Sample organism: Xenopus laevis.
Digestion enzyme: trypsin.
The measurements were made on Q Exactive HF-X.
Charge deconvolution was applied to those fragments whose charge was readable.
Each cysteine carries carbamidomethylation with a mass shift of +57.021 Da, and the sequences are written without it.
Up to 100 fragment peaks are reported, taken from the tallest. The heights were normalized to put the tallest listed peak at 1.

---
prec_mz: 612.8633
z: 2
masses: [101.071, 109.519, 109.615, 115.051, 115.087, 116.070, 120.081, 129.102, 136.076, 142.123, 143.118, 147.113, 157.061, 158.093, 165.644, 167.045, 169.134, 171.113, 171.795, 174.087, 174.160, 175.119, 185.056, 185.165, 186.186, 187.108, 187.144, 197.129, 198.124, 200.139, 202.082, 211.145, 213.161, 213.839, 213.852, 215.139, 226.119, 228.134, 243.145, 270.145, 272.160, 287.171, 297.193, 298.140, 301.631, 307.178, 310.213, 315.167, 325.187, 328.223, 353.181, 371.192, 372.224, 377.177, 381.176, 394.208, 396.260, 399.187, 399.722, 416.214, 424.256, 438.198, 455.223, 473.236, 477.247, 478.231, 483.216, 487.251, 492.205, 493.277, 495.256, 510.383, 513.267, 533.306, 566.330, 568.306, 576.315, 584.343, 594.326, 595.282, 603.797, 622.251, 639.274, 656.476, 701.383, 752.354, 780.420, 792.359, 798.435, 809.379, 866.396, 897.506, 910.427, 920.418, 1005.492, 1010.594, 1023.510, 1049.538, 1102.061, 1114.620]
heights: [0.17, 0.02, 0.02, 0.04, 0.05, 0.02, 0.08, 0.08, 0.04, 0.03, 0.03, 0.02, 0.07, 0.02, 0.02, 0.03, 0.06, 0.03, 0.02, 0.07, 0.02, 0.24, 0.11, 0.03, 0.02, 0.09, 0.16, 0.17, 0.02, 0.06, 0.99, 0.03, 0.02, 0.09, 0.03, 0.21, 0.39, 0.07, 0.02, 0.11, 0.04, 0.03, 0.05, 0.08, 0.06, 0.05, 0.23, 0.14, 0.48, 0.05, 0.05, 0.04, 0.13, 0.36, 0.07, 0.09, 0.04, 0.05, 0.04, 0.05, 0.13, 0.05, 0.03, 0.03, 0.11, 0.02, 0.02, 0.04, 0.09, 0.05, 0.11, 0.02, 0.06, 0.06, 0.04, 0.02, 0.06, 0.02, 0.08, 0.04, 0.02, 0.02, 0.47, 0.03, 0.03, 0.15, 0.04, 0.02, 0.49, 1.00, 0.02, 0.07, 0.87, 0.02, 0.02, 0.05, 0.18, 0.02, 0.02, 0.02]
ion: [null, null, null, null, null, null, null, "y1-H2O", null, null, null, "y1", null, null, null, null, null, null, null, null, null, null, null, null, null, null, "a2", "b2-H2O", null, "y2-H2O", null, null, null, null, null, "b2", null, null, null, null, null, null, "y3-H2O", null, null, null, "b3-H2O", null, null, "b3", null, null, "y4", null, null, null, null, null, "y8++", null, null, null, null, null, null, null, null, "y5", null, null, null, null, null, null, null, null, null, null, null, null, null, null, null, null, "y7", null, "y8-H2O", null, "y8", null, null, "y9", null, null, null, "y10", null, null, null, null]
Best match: ITIVPTIDGPAK (prob. 0.99)
Modifications: none
Molecular formula: C56H97N13O17
Calculated monoisotopic mass: 1223.7125 Da
Matched intensity: 18%
Bond coverage: 7 of 11
Measured neutral mass: 1223.712 Da